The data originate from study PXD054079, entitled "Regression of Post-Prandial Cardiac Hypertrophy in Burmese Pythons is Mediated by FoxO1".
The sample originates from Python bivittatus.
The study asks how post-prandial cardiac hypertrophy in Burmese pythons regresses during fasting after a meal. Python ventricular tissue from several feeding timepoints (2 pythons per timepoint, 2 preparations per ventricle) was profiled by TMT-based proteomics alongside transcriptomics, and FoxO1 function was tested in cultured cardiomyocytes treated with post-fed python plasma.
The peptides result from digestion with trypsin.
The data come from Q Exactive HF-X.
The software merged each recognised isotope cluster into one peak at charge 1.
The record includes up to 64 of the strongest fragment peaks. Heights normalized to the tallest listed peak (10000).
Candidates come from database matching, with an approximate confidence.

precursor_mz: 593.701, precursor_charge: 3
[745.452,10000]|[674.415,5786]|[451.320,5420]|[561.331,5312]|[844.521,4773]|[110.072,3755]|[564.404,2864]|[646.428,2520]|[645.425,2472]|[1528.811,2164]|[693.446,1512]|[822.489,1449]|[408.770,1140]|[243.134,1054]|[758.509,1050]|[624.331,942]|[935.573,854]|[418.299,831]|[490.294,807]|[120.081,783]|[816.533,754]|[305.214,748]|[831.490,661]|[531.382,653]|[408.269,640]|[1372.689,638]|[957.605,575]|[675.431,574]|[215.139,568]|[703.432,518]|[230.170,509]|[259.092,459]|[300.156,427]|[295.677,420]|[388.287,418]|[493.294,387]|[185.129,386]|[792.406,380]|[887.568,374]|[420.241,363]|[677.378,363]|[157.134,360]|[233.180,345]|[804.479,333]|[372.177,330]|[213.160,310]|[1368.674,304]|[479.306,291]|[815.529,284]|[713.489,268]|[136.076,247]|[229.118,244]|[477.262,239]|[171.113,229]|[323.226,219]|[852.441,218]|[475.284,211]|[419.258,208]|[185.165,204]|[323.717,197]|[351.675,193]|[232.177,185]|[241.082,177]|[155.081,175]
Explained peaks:
451.320 → y1 +K[TMTpro]
564.404 → y2 +L
693.446 → y3 +E
822.489 → y4 +E
935.573 → y5 +L
419.258 → b1 +[TMTpro]-N
490.294 → b2 +A
561.331 → b3 +A
674.415 → b4 +I
745.452 → b5 +A
844.521 → b6 +V
957.605 → b7 +L
675.431 → y3-H2O
804.479 → y4-H2O
157.134 → int. AI-CO
171.113 → int. AV
185.129 → int. AI
185.165 → int. VL-CO
213.160 → int. VL
215.139 → int. LE-CO
241.082 → int. EE-H2O
243.134 → int. LE
259.092 → int. EE
372.177 → int. LEE
305.214 → cleaved tag
Suggested sequence: [TMTpro]-NAAIAVLEELK[TMTpro] (99%)
Calculated mass: 1778.0799 Da
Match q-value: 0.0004
From protein: Double-stranded RNA-binding protein Staufen homolog 1 (STAU1, A0A9F3QTH4)
Position in protein: 340-350